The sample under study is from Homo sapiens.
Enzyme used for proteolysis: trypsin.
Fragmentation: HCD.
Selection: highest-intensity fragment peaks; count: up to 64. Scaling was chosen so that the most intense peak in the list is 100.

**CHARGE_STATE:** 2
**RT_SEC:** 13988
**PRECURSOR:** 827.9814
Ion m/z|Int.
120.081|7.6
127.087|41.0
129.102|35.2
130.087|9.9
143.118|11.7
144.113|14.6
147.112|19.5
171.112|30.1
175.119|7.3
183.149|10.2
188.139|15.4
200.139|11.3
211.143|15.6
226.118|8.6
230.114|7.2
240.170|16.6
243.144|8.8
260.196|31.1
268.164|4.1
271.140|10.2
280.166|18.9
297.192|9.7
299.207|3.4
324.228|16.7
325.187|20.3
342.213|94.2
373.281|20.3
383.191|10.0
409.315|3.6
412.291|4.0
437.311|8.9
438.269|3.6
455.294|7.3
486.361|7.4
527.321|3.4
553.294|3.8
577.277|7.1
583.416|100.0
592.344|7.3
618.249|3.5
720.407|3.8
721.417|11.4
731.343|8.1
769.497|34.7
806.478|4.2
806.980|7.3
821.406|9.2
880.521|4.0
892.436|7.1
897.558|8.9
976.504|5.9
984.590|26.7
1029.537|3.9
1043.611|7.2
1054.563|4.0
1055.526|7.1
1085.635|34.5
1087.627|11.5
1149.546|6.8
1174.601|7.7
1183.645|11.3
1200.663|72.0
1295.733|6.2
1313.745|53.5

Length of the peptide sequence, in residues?
The peptide is 14 residues long.

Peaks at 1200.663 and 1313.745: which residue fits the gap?
The gap is 113.082, which matches leucine or isoleucine (L/I), residue mass 113.084.

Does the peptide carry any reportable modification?
Yes, modified as follows: carbamylation on the N-terminus.

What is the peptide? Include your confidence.
(+43.01)-VAKLDTSQWPLLLK, 98%

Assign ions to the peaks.
- 583.416: y5
- 342.213: b3
- 1200.663: y10
- 1313.745: y11
- 129.102: y1-H2O
- 769.497: y6
- 1085.635: y9
- 260.196: y2
- 984.590: y8
- 373.281: y3
- 325.187: b3-NH3
- 147.112: y1
- 324.228: internal PLL
- 211.143: internal PL
- 721.417: y12^2
- 200.139: internal AK
- 1183.645: y10-NH3
- 183.149: internal PL-CO
- 130.087: y1-NH3
- 437.311: internal PLLL
- 897.558: y7
- 486.361: y4
- 455.294: b4
- 1055.526: b9-NH3
- 1295.733: y11-H2O
- 880.521: y7-NH3
- 553.294: b5-NH3
- 438.269: b4-NH3
Likely also present: HLEVLQQQLLQEQAMLLEC(+57.02)R (3+, m/z 827.10): y1 175.119, y4 577.277, b5 592.344, b6 720.407, y7 892.436